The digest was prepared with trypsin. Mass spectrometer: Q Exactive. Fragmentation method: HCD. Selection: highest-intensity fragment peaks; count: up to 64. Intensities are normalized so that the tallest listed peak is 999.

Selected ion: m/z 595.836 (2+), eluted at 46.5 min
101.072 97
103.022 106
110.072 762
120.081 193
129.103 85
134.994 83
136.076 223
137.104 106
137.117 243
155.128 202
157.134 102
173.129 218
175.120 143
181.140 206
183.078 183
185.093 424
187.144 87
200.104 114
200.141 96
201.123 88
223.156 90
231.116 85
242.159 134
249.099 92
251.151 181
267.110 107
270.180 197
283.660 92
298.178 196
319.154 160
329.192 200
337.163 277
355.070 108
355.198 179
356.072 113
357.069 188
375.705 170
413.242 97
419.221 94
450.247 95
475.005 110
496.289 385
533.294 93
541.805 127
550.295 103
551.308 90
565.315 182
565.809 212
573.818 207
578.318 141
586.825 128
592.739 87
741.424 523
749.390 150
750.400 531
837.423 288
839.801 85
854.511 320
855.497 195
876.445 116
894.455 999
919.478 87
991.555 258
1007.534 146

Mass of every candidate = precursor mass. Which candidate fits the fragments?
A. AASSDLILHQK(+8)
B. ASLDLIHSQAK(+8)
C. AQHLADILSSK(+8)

Answer C: AQHLADILSSK(+8).

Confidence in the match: 0.99
Annotated peaks:
m/z 110.072: imm H
m/z 741.424: y7
m/z 496.289: y9++
m/z 854.511: y8
m/z 337.163: b3
m/z 137.117: y1-H2O
m/z 155.128: y1
m/z 329.192: y3
m/z 183.078: b2-NH3
m/z 319.154: b3-H2O
m/z 749.390: b7
m/z 242.159: y2
m/z 586.825: precursor-H2O++
m/z 200.104: b2
m/z 101.072: imm Q
m/z 413.242: internal-LADI
m/z 450.247: b4
m/z 551.308: y10-H2O++